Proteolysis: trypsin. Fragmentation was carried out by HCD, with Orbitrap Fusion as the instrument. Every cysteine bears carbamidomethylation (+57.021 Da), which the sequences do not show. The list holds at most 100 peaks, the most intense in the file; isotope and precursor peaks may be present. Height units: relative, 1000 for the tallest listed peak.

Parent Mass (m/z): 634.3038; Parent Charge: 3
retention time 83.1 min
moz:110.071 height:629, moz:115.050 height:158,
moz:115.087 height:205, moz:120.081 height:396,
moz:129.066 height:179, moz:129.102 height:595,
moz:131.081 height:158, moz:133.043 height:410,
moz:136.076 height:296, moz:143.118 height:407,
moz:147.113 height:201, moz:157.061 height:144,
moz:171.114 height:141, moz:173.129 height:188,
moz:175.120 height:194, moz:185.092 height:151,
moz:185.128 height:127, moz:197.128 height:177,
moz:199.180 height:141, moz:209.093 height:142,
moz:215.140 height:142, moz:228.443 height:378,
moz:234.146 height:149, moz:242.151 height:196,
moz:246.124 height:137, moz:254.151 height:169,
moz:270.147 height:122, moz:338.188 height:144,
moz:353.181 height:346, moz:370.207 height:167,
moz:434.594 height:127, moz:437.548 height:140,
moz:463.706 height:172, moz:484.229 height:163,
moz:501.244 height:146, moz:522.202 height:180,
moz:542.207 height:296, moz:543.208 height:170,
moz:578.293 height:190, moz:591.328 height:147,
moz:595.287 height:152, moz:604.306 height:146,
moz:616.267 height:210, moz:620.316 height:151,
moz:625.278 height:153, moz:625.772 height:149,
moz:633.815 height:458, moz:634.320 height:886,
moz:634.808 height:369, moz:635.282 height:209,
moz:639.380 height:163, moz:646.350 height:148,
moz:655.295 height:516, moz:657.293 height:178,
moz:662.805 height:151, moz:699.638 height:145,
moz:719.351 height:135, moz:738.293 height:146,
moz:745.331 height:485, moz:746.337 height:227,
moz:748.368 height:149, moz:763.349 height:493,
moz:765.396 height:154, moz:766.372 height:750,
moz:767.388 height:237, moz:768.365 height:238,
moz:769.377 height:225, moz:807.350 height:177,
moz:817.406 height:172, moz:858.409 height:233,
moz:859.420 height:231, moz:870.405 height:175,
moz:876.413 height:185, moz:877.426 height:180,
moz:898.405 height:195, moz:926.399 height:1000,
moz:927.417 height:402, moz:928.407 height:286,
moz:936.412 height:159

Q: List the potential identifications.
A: QLQMFDIVCSTSWASK
Certainty: 0.99
Close rivals: nothing close

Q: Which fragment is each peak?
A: 147.113 [y1]; 234.146 [y2]; 578.293 [y5]; 766.372 [y7]; 926.399 [y8]; 463.706 [y8(2+)]; 242.151 [b2]; 370.207 [b3]; 501.244 [b4]; 763.349 [b6]; 876.413 [b7]; 129.102 [y1-H2O]; 748.368 [y7-H2O]; 353.181 [b3-NH3]; 484.229 [b4-NH3]; 745.331 [b6-H2O]; 858.409 [b7-H2O]; 522.202 [QMFD internal]; 120.081 [F immonium]; 133.043 [C(cam) immonium]; 746.337 [b6-H2O iso1]; 859.420 [b7-H2O iso1]

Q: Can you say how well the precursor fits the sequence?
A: theoretical_mz=634.3026; error=+1.9 ppm.

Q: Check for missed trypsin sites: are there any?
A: Missed cleavages: none.

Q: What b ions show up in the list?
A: b2, b3, b4, b6 and b7.